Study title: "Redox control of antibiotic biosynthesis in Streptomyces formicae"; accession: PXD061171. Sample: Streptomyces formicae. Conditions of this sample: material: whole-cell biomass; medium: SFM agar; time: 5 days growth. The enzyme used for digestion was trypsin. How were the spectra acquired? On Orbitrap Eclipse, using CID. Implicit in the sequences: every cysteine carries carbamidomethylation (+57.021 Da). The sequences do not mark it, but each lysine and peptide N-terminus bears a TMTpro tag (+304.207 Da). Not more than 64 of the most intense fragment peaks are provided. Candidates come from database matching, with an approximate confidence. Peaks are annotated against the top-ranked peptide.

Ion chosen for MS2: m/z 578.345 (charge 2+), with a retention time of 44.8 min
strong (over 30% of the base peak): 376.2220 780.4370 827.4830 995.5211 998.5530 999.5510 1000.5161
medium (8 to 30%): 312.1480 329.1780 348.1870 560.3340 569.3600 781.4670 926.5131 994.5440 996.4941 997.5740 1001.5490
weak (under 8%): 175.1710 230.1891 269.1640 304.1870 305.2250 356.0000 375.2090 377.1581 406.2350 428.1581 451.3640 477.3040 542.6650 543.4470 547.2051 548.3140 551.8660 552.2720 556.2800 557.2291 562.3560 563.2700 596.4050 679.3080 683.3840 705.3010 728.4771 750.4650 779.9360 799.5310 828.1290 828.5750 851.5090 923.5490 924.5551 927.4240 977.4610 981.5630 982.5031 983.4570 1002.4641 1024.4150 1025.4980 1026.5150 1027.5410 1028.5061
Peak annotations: 683.38 (y7), 780.44 (y8), 560.33 (b3), 827.48 (b6), 924.56 (b7), 981.56 (b8)
Possible identities:
1. APSPAVPGR (very strong, 99%)
Mods: only the fixed ones
Calculated monoisotopic mass: 1154.6732 Da
Share of listed intensity explained: 24%
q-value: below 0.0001
Observed mass: 1154.675 Da
Order not fixed by the main ion series: P4-V6